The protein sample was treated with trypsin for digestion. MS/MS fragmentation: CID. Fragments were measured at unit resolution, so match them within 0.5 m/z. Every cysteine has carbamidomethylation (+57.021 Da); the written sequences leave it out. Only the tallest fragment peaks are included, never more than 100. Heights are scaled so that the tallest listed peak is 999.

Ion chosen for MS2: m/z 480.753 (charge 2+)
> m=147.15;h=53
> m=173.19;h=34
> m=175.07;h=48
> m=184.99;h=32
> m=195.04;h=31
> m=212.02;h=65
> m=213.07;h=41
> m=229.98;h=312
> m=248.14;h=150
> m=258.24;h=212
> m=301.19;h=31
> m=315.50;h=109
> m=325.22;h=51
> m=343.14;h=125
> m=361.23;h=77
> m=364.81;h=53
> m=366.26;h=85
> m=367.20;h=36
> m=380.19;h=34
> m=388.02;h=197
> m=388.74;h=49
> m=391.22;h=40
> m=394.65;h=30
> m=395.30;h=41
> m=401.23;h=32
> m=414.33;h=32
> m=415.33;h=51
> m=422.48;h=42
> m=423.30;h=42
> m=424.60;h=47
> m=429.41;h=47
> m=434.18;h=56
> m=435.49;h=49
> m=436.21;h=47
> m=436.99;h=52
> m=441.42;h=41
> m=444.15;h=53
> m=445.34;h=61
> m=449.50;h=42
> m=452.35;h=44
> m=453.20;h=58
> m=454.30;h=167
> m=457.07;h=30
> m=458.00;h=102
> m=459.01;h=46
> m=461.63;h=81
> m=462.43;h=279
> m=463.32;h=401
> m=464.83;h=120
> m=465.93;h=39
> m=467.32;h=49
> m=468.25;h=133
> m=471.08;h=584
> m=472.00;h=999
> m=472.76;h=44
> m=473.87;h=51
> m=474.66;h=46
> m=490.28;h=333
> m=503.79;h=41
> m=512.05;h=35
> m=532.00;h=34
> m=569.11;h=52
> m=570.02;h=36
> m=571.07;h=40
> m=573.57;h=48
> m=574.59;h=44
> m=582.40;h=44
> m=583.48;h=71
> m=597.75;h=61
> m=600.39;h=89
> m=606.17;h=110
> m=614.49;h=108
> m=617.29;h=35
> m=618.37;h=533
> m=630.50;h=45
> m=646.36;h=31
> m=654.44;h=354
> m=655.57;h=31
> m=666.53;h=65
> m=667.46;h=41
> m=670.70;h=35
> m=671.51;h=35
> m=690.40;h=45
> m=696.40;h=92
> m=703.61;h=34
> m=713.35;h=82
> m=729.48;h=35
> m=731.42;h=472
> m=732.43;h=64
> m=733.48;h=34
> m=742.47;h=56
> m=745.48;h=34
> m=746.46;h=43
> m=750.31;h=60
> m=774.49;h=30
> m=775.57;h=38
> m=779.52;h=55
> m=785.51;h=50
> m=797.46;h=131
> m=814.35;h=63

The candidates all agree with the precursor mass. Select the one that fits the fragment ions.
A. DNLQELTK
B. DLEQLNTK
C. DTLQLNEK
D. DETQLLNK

Answer: A (DNLQELTK). Compare the matched b and y ions: 14 for A, 7 for B, 5 for C and 4 for D.

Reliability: 99%
Fragment annotation: y1 147.15, b2-H2O 212.02, b2 229.98, y2 248.14, b3-H2O 325.22, b3 343.14, y3 361.23, y6 2+ 366.26, b4-H2O 453.20, parent-H2O 2+ 472.00, y4 490.28, b5 or y5-H2O 600.39, y5 618.37, b6-NH3 696.40, b6 713.35, y6 731.42, y6 M+1 732.43, b7-NH3 797.46, b7 814.35